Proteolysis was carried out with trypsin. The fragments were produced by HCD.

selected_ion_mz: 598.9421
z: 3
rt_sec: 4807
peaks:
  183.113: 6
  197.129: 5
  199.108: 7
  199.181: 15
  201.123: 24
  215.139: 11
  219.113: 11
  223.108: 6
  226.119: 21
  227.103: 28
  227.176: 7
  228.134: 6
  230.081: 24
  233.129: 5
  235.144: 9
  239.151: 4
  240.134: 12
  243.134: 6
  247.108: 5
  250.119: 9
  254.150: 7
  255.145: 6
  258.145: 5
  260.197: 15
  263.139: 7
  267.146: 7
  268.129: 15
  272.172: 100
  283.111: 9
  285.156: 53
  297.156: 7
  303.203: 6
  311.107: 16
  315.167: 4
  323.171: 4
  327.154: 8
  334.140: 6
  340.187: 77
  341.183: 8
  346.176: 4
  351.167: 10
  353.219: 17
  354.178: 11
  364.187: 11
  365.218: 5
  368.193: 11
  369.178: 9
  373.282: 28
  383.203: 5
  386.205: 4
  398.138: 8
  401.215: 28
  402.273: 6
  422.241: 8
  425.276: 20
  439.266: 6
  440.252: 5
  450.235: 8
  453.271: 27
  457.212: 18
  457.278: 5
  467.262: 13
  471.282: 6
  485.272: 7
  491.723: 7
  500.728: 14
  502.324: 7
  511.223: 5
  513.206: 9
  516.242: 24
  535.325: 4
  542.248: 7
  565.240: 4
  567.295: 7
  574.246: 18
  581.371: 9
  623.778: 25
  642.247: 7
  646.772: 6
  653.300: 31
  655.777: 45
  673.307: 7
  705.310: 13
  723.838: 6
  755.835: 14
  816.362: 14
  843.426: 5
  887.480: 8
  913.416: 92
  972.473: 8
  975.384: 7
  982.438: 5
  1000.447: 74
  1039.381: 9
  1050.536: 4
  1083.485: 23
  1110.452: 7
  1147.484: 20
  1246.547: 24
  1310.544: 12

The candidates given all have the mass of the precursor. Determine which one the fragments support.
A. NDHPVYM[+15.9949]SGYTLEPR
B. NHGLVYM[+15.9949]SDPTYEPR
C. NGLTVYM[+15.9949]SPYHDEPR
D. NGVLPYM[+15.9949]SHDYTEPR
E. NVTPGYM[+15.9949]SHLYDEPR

C, which is NGLTVYM[+15.9949]SPYHDEPR. b and y ion matches: 3 for A, 2 for B, 19 for C, 2 for D and 4 for E.

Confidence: 99%
Assigned peaks: 183.113 internal-TV-H2O | 197.129 internal-LT-H2O | 199.108 internal-EP-CO | 201.123 internal-TV | 215.139 internal-LT | 227.103 internal-EP | 235.144 internal-VY-CO | 255.145 y2-NH3 | 263.139 internal-VY | 267.146 b3-H2O | 268.129 b3-NH3 | 272.172 y2 | 283.111 internal-YM[+15.9949]-CO | 285.156 b3 | 311.107 internal-YM[+15.9949] | 327.154 y5^2 | 346.176 internal-TVY-H2O | 364.187 internal-TVY | 368.193 b4-H2O | 369.178 b4-NH3 | 383.203 y3-H2O | 386.205 b4 | 398.138 internal-YM[+15.9949]S | 401.215 y3 | 457.212 y7^2 | 457.278 a5 | 467.262 b5-H2O | 485.272 b5 | 491.723 y8-H2O^2 | 500.728 y8^2 | 511.223 internal-TVYM[+15.9949] | 513.206 internal-PYHD | 516.242 y4 | 542.248 y9-CH4SO^2 | 565.240 y9-H2O^2 | 574.246 y9^2 | 623.778 y10-CH4SO^2 | 646.772 y10-H2O^2 | 653.300 y5 | 655.777 y10^2 | 673.307 y11-CH4SO^2 | 705.310 y11^2 | 723.838 y12-CH4SO^2 | 755.835 y12^2 | 816.362 y6 | 913.416 y7 | 982.438 y8-H2O | 1000.447 y8 | 1083.485 y9-CH4SO | 1147.484 y9 | 1246.547 y10-CH4SO | 1310.544 y10